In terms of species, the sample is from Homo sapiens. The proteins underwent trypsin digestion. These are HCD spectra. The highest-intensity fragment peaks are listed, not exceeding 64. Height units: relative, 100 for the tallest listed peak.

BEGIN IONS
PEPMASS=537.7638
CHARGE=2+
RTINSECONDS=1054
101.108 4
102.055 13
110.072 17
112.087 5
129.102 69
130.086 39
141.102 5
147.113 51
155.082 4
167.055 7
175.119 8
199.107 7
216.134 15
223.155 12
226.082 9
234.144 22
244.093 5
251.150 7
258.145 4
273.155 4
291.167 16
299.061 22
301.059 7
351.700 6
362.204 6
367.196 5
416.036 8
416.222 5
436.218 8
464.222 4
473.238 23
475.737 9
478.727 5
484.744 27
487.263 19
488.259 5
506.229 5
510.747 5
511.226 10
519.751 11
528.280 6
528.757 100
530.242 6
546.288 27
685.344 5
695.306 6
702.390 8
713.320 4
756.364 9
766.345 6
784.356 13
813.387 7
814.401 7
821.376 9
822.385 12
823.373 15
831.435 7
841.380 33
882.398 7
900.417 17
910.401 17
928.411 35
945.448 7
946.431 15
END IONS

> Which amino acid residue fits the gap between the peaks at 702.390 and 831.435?
Gap 129.045: glutamate (E), residue mass 129.043.

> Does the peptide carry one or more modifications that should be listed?
No reportable modification.

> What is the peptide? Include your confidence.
{"ENERPSAGSK": 0.99}

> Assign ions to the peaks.
imm(K) 101.11, a1 102.06, imm(R-NH3) 112.09, y1-H2O 129.10, y1-NH3 130.09, y1 147.11, y2-H2O 216.13, b2-H2O 226.08, y2 234.14, b2 244.09, y3-H2O 273.16, y3 291.17, y7 2+ 351.70, y4 362.20, y8 2+ 416.22, y9 2+ 473.24, b4-H2O 511.23, y6-H2O 528.28, p-H2O 2+ 528.76, y6 546.29, b6-H2O 695.31, y7 702.39, b6 713.32, a7 756.36, b7-H2O 766.35, b7 784.36, a8 813.39, y8-NH3 814.40, b8-H2O 823.37, y8 831.44, b8 841.38, a9 900.42, b9-H2O 910.40, b9 928.41

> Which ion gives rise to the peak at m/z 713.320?
For m/z 713.320, the assignment is b6: the first 6 residues (ENERPS), charge 1+.

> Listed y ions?
y1, y2, y3, y4, y6, y7, y8 and y9.